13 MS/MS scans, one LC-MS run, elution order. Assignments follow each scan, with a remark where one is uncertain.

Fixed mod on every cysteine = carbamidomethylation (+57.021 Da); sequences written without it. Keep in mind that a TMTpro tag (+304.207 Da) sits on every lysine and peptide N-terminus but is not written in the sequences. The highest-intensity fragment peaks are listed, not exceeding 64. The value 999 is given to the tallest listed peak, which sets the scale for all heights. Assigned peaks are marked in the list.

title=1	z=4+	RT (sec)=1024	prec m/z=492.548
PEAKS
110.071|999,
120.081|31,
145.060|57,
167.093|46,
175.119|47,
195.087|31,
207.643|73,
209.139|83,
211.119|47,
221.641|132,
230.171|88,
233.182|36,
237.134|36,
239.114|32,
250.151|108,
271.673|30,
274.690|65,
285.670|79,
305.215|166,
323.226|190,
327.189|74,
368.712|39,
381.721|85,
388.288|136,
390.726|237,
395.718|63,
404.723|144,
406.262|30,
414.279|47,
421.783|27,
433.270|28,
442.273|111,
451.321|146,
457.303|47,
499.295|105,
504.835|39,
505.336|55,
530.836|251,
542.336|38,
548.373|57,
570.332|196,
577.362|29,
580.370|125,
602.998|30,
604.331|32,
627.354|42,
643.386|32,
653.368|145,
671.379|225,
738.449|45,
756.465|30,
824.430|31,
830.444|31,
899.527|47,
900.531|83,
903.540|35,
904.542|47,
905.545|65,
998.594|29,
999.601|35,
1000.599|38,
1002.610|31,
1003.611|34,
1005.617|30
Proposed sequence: no reliable match

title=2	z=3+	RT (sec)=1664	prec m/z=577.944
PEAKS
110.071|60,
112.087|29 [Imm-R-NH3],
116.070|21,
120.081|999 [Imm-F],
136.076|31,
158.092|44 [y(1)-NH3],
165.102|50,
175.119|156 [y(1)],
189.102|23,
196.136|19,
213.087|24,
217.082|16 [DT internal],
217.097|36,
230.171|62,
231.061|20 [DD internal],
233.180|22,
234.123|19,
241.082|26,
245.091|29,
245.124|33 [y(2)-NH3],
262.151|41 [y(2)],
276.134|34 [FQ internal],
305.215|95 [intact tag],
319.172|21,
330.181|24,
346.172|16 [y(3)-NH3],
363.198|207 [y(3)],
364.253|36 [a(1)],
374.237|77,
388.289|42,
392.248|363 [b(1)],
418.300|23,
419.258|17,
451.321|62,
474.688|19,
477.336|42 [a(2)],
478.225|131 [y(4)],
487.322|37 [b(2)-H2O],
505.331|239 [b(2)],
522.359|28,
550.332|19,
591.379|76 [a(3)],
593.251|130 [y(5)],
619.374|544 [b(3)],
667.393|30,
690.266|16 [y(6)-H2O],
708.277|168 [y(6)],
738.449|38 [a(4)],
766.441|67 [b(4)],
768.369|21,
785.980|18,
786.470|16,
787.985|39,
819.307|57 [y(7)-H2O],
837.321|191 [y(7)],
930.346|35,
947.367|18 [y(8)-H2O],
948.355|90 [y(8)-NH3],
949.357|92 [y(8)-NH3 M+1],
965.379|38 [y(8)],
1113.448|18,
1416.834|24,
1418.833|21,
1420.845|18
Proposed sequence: SLNFQEDDDTSR as its M+1 isotope - 0.99
Modified residues: only the fixed ones
Elemental formula: C65[13C]7H112N18[15N]2O29
Explained intensity: 80%
Bonds covered: 11 of 11
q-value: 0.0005

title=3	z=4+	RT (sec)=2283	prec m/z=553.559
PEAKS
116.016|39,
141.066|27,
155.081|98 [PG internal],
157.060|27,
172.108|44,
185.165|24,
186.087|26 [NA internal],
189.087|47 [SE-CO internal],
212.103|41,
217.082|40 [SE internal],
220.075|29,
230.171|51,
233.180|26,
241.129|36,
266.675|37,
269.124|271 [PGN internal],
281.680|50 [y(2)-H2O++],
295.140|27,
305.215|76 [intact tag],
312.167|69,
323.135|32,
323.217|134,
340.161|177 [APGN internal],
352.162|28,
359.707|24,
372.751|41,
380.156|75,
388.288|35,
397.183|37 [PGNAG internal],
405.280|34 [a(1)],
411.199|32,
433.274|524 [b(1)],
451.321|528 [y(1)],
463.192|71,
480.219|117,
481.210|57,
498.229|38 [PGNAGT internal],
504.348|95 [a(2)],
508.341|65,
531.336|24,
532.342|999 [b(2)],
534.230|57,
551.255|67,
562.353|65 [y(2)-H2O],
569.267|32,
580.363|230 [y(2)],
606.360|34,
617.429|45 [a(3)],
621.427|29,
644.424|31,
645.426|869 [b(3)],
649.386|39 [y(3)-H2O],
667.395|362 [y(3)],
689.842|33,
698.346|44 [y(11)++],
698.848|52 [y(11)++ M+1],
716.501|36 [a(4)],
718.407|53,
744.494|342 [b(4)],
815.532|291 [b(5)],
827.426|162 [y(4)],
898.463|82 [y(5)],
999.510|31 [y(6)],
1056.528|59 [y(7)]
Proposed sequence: QVLVAPGNAGTACSEK as its M+1 isotope - 0.99
Modified residues: only the fixed ones
Elemental formula: C82[13C]14H162N22[15N]4O30S
Explained intensity: 79%
Bonds covered: 12 of 15
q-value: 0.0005

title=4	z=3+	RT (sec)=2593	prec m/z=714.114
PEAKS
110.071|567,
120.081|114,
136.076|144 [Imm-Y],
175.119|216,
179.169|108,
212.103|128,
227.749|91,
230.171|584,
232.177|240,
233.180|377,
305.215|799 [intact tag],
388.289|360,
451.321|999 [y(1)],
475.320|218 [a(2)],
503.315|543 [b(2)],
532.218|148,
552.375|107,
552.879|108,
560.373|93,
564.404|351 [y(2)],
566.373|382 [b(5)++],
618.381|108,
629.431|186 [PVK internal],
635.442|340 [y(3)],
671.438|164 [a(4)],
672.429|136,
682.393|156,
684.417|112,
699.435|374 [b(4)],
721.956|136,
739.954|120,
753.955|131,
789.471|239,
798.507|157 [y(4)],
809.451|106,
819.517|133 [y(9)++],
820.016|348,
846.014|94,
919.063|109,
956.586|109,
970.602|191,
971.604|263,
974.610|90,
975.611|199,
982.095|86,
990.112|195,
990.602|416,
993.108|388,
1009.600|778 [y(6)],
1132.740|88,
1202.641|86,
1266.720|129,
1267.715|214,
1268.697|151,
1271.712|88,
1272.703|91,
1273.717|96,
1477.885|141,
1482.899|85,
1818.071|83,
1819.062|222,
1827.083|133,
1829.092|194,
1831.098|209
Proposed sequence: PTPVKPNYALK - 0.99
Modified residues: only the fixed ones
Elemental formula: C82[13C]21H169N17[15N]6O24
Explained intensity: 38%
Bonds covered: 7 of 10
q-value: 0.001

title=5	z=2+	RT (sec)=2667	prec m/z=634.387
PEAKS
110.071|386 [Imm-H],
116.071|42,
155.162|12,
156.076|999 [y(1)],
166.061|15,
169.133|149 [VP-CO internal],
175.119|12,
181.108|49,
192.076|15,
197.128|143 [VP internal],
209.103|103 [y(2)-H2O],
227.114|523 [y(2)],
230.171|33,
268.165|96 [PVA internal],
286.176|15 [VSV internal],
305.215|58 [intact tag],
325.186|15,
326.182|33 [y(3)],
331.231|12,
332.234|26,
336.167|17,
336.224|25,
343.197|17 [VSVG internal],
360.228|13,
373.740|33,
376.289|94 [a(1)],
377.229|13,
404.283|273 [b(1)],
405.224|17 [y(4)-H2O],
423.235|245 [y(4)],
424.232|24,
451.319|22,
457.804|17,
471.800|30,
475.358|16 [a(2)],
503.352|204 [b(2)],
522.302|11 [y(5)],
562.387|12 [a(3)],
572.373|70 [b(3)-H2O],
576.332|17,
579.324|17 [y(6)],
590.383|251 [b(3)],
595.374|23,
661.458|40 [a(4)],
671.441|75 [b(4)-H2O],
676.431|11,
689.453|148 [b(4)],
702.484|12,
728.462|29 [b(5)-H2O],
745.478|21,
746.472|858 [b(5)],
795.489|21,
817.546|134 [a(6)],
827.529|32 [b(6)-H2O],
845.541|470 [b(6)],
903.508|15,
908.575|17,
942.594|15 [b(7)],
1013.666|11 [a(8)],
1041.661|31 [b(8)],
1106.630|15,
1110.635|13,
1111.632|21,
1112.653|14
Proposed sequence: VVSVGVPVAH - 0.99
Modified residues: only the fixed ones
Elemental formula: C52[13C]7H99N13[15N]2O15
Explained intensity: 90%
Bonds covered: 9 of 9
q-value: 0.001
Specificity: one end was not made by the enzyme

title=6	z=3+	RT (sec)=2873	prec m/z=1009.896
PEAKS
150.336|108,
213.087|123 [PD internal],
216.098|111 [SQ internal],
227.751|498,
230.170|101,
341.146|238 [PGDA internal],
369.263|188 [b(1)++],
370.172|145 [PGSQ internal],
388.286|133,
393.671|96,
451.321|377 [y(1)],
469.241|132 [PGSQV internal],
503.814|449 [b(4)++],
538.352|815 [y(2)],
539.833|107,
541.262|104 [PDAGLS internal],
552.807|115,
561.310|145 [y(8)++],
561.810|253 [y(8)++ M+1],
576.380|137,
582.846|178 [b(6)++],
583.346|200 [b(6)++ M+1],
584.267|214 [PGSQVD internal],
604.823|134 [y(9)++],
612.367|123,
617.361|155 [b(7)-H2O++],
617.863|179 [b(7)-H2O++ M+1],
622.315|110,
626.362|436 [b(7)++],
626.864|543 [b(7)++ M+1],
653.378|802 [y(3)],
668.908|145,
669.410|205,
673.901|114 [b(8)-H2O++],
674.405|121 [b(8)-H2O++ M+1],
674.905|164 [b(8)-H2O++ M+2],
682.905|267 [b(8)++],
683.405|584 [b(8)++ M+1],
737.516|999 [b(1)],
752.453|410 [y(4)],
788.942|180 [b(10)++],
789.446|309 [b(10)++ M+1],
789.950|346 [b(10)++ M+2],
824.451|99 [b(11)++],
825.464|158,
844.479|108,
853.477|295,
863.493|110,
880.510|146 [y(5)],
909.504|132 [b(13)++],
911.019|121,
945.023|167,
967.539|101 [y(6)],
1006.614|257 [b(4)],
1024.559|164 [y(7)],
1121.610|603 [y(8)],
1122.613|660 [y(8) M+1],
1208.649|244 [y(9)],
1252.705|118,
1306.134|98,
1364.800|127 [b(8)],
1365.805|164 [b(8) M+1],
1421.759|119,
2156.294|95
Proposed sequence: KPGDASSLPDAGLSPGSQVDSK as its M+2 isotope - 0.99
Modified residues: only the fixed ones
Elemental formula: C112[13C]21H220N28[15N]6O44
Explained intensity: 79%
Bonds covered: 16 of 21
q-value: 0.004

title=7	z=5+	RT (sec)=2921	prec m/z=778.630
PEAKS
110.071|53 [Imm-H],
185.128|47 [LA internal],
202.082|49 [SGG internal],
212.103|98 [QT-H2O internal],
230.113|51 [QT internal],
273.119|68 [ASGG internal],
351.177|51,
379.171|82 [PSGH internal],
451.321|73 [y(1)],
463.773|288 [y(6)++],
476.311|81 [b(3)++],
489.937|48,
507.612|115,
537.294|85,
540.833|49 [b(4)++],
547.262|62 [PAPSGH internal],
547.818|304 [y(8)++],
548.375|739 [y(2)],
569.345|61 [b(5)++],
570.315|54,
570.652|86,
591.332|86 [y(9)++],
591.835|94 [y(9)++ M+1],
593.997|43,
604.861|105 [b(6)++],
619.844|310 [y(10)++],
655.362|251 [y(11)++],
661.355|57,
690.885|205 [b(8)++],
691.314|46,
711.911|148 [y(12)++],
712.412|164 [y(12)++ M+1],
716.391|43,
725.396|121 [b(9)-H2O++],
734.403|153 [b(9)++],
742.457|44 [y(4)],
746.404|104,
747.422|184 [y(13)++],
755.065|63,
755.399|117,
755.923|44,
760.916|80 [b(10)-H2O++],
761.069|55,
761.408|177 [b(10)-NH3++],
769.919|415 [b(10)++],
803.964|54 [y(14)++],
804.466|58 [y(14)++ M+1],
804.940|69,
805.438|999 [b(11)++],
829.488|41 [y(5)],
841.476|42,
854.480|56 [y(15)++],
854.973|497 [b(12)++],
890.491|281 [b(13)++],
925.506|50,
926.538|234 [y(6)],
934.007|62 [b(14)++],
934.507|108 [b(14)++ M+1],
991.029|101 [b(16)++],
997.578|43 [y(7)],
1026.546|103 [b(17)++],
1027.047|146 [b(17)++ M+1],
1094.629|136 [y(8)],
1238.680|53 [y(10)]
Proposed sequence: KVDEGAGDSAAVASGGAQTLALAGSPAPSGHPK as its M+2 isotope - 0.98
Modified residues: only the fixed ones
Elemental formula: C149[13C]21H279N41[15N]6O55
Explained intensity: 87%
Bonds covered: 27 of 32
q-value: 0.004

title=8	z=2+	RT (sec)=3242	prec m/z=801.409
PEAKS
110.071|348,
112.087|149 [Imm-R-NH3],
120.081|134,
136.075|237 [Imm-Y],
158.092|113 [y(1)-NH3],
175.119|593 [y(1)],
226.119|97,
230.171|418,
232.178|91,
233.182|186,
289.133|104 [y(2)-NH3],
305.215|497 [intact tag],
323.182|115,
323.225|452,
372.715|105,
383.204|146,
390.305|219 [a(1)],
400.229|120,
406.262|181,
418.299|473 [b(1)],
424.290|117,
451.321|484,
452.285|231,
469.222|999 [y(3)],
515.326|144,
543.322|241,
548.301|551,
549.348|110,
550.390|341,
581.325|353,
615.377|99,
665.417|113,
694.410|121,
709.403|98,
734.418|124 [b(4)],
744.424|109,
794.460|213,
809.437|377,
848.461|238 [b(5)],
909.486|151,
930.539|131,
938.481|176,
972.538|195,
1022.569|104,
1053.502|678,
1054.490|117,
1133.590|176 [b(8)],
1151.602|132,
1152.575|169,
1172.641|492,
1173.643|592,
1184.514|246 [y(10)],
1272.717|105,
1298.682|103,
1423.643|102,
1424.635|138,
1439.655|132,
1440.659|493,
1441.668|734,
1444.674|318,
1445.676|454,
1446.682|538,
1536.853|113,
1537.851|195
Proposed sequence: IMGQNVADYMR - 0.99
Modified residues: only the fixed ones
Elemental formula: C62[13C]7H113N17[15N]2O20S2
Explained intensity: 25%
Bonds covered: 5 of 10
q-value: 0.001
Specificity: one end was not made by the enzyme

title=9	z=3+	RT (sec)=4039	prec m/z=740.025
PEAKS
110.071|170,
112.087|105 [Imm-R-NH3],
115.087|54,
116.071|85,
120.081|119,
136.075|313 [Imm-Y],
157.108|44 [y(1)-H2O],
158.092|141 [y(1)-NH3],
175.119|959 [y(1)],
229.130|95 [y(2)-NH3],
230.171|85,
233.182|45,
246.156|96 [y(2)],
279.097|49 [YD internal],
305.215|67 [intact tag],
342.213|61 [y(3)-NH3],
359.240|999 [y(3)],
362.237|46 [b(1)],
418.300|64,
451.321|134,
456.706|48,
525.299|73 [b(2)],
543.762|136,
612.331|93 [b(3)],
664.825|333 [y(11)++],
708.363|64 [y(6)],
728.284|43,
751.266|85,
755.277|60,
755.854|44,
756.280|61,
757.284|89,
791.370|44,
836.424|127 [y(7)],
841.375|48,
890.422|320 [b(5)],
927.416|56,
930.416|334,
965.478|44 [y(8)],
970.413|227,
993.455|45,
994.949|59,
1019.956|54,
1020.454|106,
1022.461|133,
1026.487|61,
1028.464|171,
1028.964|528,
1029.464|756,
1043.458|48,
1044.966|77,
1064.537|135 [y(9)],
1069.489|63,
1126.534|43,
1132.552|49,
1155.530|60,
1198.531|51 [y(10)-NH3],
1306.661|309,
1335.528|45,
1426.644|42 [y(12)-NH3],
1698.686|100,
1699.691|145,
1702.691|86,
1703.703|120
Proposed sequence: GYSYDLEVEQAYDLAR with a sodium ion in place of a proton (+21.982 Da) (unlocalised) - 0.90

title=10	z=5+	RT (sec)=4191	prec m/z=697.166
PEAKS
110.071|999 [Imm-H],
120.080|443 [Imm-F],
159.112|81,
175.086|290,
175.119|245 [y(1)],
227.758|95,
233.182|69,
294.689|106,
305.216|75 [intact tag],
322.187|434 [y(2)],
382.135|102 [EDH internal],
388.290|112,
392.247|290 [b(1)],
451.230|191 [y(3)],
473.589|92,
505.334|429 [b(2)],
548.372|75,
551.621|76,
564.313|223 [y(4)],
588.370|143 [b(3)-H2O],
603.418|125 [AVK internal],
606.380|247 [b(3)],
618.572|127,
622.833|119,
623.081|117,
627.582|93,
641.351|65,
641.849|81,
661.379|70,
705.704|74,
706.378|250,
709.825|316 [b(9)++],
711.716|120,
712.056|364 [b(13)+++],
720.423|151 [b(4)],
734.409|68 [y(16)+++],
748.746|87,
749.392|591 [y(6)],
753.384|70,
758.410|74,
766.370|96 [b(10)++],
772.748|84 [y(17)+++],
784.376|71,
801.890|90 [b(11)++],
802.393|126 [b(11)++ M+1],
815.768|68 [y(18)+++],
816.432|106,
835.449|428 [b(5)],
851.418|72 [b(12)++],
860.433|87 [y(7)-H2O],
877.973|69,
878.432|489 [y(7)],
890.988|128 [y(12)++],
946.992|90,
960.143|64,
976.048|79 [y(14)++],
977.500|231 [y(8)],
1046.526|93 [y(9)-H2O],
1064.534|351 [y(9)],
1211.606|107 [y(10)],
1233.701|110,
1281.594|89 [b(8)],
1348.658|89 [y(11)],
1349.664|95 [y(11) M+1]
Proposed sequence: SLTNDW(ox)EDHLAVKHFSVEGQLEFR - 0.70

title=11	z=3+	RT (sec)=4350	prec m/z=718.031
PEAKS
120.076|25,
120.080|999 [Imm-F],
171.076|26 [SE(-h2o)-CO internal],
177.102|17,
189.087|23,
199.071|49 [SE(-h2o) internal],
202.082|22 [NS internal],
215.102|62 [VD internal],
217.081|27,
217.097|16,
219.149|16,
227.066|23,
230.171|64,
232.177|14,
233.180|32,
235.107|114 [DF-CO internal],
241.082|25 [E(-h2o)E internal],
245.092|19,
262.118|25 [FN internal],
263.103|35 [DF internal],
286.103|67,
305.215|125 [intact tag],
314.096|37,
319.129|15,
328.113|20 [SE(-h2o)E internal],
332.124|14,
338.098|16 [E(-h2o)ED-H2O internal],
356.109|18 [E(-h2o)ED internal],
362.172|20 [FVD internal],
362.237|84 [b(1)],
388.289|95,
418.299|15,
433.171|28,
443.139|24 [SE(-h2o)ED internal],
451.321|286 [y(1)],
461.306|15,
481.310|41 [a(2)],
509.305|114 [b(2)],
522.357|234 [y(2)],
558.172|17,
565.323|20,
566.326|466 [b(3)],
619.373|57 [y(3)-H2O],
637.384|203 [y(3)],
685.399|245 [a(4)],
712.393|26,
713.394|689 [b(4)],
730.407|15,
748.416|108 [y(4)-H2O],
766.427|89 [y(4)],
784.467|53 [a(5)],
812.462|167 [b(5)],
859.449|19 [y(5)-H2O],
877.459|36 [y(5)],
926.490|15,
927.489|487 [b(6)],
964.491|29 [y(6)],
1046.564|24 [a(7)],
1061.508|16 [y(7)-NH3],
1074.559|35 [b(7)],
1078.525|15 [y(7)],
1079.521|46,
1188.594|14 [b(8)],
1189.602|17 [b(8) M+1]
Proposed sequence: GFGFVDFNSE(-h2o)EDAK - 0.45; alternatively GFGFVDFNSEE(-h2o)DAK - 0.35
The fragments leave the site open.

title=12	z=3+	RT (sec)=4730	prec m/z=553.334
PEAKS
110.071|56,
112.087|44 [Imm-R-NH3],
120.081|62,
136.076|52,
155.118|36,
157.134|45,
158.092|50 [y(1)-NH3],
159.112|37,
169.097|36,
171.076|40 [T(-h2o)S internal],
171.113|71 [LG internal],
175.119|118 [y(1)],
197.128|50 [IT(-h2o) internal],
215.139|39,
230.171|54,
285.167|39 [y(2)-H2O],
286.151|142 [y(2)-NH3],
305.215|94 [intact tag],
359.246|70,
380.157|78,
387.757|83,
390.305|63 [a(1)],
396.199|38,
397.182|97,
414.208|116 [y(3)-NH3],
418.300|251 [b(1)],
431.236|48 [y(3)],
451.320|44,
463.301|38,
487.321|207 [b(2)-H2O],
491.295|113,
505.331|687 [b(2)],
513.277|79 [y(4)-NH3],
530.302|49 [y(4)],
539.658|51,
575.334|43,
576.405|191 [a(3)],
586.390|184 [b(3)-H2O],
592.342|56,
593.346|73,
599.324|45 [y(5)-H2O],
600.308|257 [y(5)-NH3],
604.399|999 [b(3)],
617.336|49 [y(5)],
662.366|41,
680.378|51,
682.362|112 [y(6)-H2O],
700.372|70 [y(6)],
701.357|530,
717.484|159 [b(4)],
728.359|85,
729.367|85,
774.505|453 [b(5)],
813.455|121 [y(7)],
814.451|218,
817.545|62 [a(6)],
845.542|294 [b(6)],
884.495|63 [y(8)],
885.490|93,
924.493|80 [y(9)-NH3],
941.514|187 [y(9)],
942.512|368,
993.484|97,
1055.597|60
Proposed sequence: LSVLGAIT(-h2o)SVQQR - 0.85
Modified residues: dehydration on T8
Elemental formula: C67[13C]7H129N19[15N]2O21
Explained intensity: 66%
Bonds covered: 11 of 12
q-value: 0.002

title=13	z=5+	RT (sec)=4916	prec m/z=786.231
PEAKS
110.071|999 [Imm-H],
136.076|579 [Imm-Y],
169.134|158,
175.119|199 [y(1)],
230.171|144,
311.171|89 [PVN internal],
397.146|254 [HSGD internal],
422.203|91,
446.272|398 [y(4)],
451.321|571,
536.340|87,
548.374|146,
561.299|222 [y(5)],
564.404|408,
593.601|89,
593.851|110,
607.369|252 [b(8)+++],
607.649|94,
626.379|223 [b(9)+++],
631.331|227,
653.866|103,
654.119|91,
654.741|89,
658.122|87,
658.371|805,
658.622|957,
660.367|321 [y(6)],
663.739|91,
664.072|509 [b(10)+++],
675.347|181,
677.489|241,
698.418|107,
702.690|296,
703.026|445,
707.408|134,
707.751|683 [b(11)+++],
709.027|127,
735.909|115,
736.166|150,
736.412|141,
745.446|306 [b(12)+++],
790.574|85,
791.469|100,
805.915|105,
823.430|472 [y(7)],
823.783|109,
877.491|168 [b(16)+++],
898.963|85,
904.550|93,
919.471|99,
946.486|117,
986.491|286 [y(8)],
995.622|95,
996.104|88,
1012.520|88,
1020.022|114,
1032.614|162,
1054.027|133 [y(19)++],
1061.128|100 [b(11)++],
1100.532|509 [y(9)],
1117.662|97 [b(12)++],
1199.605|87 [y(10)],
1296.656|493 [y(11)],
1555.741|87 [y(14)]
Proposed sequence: AKSMKFVDGLMIHSGDPVNYYVDTAVR as its M+1 isotope - 0.99
Modified residues: only the fixed ones
Elemental formula: C158[13C]21H284N38[15N]6O49S2
Explained intensity: 49%
Bonds covered: 15 of 26
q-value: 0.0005

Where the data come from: The material is from Homo sapiens. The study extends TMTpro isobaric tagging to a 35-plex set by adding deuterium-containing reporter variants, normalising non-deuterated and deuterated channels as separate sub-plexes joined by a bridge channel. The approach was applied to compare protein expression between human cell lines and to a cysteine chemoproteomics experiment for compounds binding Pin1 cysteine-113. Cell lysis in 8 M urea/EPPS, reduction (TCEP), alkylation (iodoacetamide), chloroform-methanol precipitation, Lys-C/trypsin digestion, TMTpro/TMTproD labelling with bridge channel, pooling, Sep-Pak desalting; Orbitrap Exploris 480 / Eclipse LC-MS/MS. Conditions of this sample: material: cells. The sample was digested using trypsin. Acquired with HCD fragmentation.